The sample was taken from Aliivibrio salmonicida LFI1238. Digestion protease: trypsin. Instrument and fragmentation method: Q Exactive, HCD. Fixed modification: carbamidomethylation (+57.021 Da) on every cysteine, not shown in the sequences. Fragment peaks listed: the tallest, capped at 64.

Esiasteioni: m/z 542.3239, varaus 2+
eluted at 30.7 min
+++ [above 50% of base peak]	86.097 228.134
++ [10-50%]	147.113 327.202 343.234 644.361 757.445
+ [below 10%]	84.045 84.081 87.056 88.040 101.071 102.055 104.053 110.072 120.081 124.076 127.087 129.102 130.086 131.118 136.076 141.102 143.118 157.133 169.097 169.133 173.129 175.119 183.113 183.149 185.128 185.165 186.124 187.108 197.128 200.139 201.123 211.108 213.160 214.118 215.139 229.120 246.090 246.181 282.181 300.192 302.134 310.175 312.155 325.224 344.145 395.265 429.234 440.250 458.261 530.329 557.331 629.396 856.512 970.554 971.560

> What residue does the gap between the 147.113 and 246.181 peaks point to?
Observed difference: 99.068. Matching residue: valine (V). Residue mass: 99.068.

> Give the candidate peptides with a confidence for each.
1. INVISVDPVK | high

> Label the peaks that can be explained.
y1 147.113 | y2 246.181 | y3 343.234 | y4 458.261 | y5 557.331 | y6 644.361 | y7 757.445 | y8 856.512 | y9 970.554 | b2 228.134 | b3 327.202 | y1-H2O 129.102 | y1-NH3 130.086 | y3-H2O 325.224 | y4-H2O 440.250 | b2-NH3 211.108 | b3-NH3 310.175 | a2 200.139 | int. SV-H2O 169.097 | int. PV-CO 169.133 | int. IS-CO 173.129 | int. IS-H2O 183.113 | int. VI-CO 185.165 | int. NV-CO 186.124 | int. SV 187.108 | int. PV 197.128 | int. IS 201.123 | int. VI 213.160 | int. NV 214.118 | int. VIS-H2O 282.181 | int. VIS 300.192 | int. SVD 302.134 | int. VDP 312.155 | immonium K-NH3 84.081 | immonium L/I 86.097 | immonium N 87.056 | immonium D 88.040 | y9 isotope 971.560

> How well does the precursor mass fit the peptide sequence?
The mass error is -0.3 ppm, as the calculated m/z is 542.3241.

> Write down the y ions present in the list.
y1, y2, y3, y4, y5, y6, y7, y8 and y9.

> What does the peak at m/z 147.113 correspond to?
Peak at m/z 147.113, assigned y1: the last residue (K), charge 1+.

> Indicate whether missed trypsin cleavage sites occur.
There are none.